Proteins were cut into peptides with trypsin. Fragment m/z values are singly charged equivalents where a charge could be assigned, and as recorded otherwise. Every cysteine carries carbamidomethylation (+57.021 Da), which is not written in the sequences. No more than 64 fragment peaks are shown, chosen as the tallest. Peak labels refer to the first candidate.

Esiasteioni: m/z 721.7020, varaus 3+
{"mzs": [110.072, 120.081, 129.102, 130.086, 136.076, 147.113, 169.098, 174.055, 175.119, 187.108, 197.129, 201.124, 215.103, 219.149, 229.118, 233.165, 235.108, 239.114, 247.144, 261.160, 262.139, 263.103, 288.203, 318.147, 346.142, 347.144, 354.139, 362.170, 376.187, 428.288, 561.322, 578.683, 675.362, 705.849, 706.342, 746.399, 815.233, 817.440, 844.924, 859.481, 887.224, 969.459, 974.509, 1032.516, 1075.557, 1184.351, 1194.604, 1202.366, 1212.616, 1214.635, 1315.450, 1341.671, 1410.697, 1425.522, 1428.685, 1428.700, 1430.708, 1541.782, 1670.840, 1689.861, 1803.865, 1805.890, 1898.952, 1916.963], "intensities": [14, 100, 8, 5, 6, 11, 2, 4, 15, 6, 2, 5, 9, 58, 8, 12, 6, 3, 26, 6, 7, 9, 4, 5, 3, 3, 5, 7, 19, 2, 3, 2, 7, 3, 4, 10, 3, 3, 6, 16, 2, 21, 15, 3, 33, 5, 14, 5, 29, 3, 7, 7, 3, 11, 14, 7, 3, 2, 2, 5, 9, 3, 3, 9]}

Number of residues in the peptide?
18 amino acid residues.

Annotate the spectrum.
- immonium H, 110.072
- immonium F, 120.081
- y1, 175.119
- internal-LS, 201.124
- a2, 219.149
- internal-LD, 229.118
- internal-FL-CO, 233.165
- internal-DF-CO, 235.108
- internal-HT, 239.114
- b2, 247.144
- internal-FL, 261.160
- internal-DF, 263.103
- y2, 288.203
- internal-SEH, 354.139
- internal-FLD, 376.187
- y4, 561.322
- y5, 675.362
- y12-H2O++, 705.849
- y12-NH3++, 706.342
- y6, 746.399
- y14++, 844.924
- y7, 859.481
- y8, 974.509
- y17++, 1032.516
- y9, 1075.557
- y10-H2O, 1194.604
- y10, 1212.616
- y11, 1341.671
- y12, 1428.685
- y13, 1541.782
- y14-H2O, 1670.840
- y15, 1803.865
- y16-H2O, 1898.952
- y16, 1916.963

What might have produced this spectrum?
VFLDFLSEHTDLANCLLR (0.99)

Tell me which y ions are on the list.
y1, y2, y4, y5, y6, y7, y8, y9, y10, y11, y12, y13, y14, y15, y16 and y17.